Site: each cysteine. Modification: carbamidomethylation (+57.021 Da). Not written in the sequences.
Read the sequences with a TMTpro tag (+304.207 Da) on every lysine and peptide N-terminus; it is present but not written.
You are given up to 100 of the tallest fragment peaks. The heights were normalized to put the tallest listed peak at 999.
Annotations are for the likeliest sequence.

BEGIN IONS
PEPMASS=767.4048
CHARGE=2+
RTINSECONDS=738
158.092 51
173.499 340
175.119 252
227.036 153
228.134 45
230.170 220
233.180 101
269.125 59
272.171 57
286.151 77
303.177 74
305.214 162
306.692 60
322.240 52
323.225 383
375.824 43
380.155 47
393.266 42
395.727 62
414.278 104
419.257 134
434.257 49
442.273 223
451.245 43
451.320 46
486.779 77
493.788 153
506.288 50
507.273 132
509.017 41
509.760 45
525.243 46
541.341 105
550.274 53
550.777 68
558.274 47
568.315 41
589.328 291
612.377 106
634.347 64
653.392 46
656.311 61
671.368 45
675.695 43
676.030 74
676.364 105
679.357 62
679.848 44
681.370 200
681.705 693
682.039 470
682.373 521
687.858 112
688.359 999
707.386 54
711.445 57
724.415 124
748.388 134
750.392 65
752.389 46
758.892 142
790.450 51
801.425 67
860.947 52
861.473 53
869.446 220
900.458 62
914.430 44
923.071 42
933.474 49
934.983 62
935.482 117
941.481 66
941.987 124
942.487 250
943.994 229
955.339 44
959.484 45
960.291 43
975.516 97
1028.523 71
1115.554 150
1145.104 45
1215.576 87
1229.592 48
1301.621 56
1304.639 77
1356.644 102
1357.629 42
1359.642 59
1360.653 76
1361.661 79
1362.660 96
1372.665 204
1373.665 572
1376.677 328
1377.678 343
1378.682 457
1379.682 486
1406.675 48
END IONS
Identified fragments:
175.119  y1 +R
303.177  y2 +Q
900.458  y7
1028.523  y8 +Q
1115.554  y9 +S
419.257  b1 +N
506.288  b2 +S
634.347  b3 +Q
748.388  b4 +N
861.473  b5 +L
975.516  b6 +N
158.092  y1-NH3
286.151  y2-NH3
656.311  y5-NH3
758.892  p-NH3 2+
305.214  whole tag
Likeliest peptide: NSQNLNQQQR, 90%
Theoretical neutral mass: 1532.7980 Da | Error: -1.9 ppm | Explained intensity: 12% | Cleavages seen: 8 of 9 | Precursor neutral mass: 1532.795 Da | Stretches of unproven order: none

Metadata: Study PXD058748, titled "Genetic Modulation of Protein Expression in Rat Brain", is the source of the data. The biological source of the sample is Rattus norvegicus. The sample: material: whole brain. Proteolysis: trypsin. Fragmentation: HCD; instrument: Orbitrap Fusion.